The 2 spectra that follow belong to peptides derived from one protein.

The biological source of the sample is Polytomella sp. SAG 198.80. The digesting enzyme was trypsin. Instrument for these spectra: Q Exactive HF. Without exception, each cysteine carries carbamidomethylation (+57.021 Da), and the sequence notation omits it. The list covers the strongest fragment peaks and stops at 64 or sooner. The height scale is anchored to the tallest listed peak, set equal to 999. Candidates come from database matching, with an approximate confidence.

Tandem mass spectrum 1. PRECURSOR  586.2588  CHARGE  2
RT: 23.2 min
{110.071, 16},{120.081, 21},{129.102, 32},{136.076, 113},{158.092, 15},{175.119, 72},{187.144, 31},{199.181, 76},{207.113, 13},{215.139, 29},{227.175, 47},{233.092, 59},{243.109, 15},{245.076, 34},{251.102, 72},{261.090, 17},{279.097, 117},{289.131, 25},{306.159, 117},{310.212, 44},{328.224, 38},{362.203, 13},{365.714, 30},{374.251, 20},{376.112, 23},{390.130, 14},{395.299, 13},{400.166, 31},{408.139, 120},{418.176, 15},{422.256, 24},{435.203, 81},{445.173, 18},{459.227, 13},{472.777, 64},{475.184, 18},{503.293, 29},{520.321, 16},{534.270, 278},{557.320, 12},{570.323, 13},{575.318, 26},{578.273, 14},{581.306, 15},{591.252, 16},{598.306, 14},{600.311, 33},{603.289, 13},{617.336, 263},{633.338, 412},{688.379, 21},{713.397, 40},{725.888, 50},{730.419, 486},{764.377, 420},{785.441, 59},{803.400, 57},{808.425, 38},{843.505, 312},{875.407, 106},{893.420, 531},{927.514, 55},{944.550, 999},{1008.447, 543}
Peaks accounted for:
| m/z | ion |
|---|---|
| 136.076 | immonium Y |
| 158.092 | y(1)-NH3 |
| 175.119 | y(1) |
| 245.076 | DE internal |
| 251.102 | a(2) |
| 261.090 | b(2)-H2O |
| 279.097 | b(2) |
| 289.131 | y(2)-NH3 |
| 306.159 | y(2) |
| 390.130 | b(3)-H2O |
| 408.139 | b(3) |
| 418.176 | y(3)-NH3 |
| 435.203 | y(3) |
| 459.227 | EMVV internal |
| 475.184 | DEMV internal |
| 534.270 | y(4) |
| 633.338 | y(5) |
| 764.377 | y(6) |
| 875.407 | y(7)-H2O |
| 893.420 | y(7) |
| 1008.447 | y(8) |
Ranked matches:
- YDEMVVEMR	0.99
Another precursor seems to contribute: LLTLLNEAKR, 2+, precursor 585.86. Ions: b(2) 227.175, b(3) 328.224, y(3) 374.251, y(4) 503.293, y(5) 617.336, y(6) 730.419, y(7) 843.505, y(8) 944.550

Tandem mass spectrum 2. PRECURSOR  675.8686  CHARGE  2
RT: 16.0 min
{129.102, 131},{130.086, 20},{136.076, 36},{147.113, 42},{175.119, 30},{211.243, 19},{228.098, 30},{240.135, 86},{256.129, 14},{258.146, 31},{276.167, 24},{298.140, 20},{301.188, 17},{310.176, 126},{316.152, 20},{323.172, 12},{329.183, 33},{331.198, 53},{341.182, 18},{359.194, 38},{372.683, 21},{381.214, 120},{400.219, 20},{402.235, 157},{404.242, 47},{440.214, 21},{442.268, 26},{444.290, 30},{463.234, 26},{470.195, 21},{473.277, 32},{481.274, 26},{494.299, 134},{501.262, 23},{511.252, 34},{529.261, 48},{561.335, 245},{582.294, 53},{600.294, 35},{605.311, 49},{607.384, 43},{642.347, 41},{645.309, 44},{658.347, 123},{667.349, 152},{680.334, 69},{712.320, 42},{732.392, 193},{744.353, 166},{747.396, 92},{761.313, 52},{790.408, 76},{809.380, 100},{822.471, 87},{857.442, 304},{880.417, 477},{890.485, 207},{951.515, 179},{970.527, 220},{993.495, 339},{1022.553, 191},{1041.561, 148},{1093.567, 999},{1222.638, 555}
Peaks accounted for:
| m/z | ion |
|---|---|
| 129.102 | y(1)-H2O |
| 130.086 | y(1)-NH3 |
| 136.076 | immonium Y |
| 147.113 | y(1) |
| 240.135 | b(2)-H2O |
| 258.146 | b(2) |
| 301.188 | a(3) |
| 310.176 | y(2) |
| 329.183 | b(3) |
| 372.683 | b(7)++ |
| 381.214 | y(3) |
| 400.219 | b(4) |
| 442.268 | NTLL internal |
| 494.299 | y(4) |
| 511.252 | b(5)-H2O |
| 529.261 | b(5) |
| 607.384 | y(5) |
| 667.349 | prec-NH3++ |
| 744.353 | b(7) |
| 822.471 | y(7) |
| 857.442 | b(8) |
| 951.515 | y(8) |
| 970.527 | b(9) |
| 1022.553 | y(9) |
| 1041.561 | b(10) |
| 1222.638 | y(11) |
Ranked matches:
- KEAAENTLLAYK	0.99

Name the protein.
14-3-3 domain-containing protein (PPAR00522_LOCUS3004, A0A7S0YEX3, Polytomella parva).

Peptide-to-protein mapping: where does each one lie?
YDEMVVEMR (23-31), KEAAENTLLAYK (147-158).

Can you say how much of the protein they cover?
The sequence coverage is 21 of 259 residues, equal to 8%.